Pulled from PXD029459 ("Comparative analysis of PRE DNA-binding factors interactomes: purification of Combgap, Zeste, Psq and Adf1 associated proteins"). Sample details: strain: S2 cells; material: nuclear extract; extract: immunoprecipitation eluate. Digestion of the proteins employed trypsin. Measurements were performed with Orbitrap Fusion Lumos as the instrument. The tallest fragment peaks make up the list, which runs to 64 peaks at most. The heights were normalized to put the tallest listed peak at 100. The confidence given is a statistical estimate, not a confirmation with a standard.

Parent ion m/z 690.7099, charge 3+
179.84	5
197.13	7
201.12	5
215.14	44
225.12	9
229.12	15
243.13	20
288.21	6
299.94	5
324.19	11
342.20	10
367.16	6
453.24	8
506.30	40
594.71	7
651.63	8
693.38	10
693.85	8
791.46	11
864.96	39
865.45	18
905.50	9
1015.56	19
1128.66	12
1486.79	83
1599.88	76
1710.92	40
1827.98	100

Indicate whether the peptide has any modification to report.
No modifications to list.

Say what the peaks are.
ion	m/z
y16	1827.98
y13	1486.79
y14	1599.88
a2	215.14
y15-18	1710.92
y4	506.30
y15^2+	864.96
b2	243.13
y9	1015.56
int VE	229.12
y10	1128.66
b3-18	324.19
y7	791.46
y12^2+	693.38
b3	342.20
b2-18	225.12
y16-18^2+	905.50
b4-18	453.24
int IS	201.12

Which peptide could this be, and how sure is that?
1) EIVELTEQISHATIPYVK	0.99

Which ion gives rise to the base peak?
Peak m/z 1827.98 -> y16: the last 16 residues (VELTEQISHATIPYVK), charge 1+.